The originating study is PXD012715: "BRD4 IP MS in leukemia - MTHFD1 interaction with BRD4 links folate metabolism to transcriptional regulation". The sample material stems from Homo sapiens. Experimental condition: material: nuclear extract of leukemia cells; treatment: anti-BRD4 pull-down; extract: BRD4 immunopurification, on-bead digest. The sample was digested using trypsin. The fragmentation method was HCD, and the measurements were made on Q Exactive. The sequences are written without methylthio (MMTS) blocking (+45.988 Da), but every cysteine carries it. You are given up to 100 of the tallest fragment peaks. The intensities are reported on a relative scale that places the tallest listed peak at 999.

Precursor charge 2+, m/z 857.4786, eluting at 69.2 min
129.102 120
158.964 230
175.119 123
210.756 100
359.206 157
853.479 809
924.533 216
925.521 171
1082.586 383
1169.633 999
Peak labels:
- y1, 175.119
- y3, 359.206
- y9, 853.479
- y10, 924.533
- y12, 1082.586
- y13, 1169.633
Plausible peptides:
  KTTTLSGTAPAAGVVPSR | 0.90
Elemental formula: C73H128N22O25
Theoretical neutral mass: 1712.9421 Da
Share of listed intensity explained: 81%
Backbone bonds with an ion: 6 of 17
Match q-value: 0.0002
Organism: Homo sapiens
Measured neutral mass: 1712.943 Da
Residues whose order the peaks leave open: K1-L5, G7-T8, P10-V15, P16-S17